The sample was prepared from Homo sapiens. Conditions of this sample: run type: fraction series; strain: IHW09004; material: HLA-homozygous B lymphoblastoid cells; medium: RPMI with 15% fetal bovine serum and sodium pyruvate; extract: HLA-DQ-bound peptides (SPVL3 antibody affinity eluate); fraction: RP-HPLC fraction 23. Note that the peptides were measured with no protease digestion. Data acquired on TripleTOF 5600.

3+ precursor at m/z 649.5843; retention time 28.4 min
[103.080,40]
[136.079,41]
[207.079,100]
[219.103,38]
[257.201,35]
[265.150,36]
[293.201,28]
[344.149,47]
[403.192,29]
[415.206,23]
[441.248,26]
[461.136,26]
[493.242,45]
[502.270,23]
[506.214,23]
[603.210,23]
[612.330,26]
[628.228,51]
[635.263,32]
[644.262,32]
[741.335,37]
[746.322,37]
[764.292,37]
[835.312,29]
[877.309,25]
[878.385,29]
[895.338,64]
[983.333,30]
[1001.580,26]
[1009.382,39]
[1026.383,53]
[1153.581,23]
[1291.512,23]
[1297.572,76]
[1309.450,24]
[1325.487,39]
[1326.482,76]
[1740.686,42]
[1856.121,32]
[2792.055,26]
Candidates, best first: {"MDMKEEMMNDAIDDAMG": "confident"}
Calculated monoisotopic mass: 1945.7236 Da
Matched intensity: 43%
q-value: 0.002
Residues whose order the peaks leave open: M1-K4, N9-D10, I12-D14, M16-G17
Ions assigned: 207.079 (y2), 344.149 (internal IDD), 506.214 (b4), 628.228 (b10^2), 635.263 (b5), 764.292 (b6), 835.312 (b14^2), 877.309 (b7-H2O), 895.338 (b7), 1009.382 (b8-NH3), 1026.383 (b8), 1309.450 (b11-NH3), 1326.482 (b11), 1740.686 (b15)